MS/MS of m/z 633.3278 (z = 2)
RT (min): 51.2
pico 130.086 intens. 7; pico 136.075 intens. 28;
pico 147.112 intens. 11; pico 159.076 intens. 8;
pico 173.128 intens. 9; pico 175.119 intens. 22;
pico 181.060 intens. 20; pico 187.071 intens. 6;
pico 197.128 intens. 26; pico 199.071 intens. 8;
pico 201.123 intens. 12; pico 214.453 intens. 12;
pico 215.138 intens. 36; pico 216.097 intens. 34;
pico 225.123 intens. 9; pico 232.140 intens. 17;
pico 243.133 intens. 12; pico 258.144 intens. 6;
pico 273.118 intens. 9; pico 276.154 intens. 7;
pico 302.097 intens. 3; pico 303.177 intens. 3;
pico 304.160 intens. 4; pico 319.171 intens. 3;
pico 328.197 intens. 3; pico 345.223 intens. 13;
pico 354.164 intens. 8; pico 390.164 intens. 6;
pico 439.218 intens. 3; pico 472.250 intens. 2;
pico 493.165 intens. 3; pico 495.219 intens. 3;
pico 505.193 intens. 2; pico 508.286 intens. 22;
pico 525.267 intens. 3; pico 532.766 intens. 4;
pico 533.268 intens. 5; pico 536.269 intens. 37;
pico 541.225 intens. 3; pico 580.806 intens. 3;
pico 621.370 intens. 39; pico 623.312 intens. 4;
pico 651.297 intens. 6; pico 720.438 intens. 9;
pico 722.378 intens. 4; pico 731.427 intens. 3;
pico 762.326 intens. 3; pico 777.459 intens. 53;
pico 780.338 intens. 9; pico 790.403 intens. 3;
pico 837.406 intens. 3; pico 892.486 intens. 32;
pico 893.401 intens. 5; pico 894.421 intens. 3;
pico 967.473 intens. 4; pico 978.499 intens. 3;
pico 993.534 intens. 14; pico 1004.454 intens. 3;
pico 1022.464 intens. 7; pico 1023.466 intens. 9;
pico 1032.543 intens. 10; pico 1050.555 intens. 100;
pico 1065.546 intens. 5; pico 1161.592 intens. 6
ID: SQGTDGVLYIGR
Reliability: 0.99
PTMs: none; Formula: C54H88N16O19; Share of listed intensity explained: 56%; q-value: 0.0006; Neutral mass: 1264.641 Da; Order taken from the database: S1-Q2
Annotated peaks:
136.075,Y immonium
159.076,GT internal
175.119,y1
199.071,b2-NH3
216.097,b2
232.140,y2
273.118,b3
328.197,y3-NH3
345.223,y3
508.286,y4
580.806,y11-H2O²⁺
621.370,y5
720.438,y6
777.459,y7
892.486,y8
993.534,y9
1032.543,y10-H2O
1050.555,y10
1161.592,y11-NH3

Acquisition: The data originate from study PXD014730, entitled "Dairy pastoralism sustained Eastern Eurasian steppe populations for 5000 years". Sample conditions: organism: Homo sapiens (ancient); material: dental calculus; extract: demineralized, SP3 protein extraction. Proteins were subjected to digestion with trypsin. Acquisition was done on Q Exactive.